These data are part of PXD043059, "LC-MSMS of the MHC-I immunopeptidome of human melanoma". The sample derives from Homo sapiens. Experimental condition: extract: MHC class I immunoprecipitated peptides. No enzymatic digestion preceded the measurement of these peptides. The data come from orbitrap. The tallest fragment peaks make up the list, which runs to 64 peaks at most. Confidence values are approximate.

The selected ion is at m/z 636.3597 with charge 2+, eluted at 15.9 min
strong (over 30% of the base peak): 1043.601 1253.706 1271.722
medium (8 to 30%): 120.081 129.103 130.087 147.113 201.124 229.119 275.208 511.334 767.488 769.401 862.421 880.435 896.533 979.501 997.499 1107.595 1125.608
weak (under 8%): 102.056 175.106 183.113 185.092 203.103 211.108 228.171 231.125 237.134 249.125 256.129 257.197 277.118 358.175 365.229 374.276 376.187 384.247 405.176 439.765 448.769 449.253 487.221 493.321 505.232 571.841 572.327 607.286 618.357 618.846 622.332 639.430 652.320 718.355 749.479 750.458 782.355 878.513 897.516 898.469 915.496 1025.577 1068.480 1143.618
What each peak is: 147.113 -> y1+ | 275.208 -> y2+ | 374.276 -> y3+ | 511.334 -> y4+ | 639.430 -> y5+ | 767.488 -> y6+ | 384.247 -> y6++ | 896.533 -> y7+ | 448.769 -> y7++ | 1043.601 -> y8+ | 571.841 -> y9++ | 229.119 -> b2+ | 376.187 -> b3+ | 505.232 -> b4+ | 1125.608 -> b9+ | 129.103 -> y1-H2O+ | 130.087 -> y1-NH3+ | 257.197 -> y2-H2O+ | 493.321 -> y4-H2O+ | 750.458 -> y6-NH3+ | 878.513 -> y7-H2O+ | 439.765 -> y7-H2O++ | 211.108 -> b2-H2O+ | 358.175 -> b3-H2O+ | 487.221 -> b4-H2O+ | 880.435 -> b7-H2O+ | 979.501 -> b8-H2O+ | 1107.595 -> b9-H2O+ | 102.056 -> a1+ | 201.124 -> a2+ | 228.171 -> internal-VK | 237.134 -> internal-HV | 249.125 -> internal-FE-CO | 277.118 -> internal-FE | 365.229 -> internal-KHV | 405.176 -> internal-FEQ | 120.081 -> imm F
Matches:
* EVFEQKHVKK	0.99
Modified residues: none
Elemental formula: C58H94N16O16
Calculated monoisotopic mass: 1270.7034 Da
Bonds covered: 9 of 9
Measured neutral mass: 1270.705 Da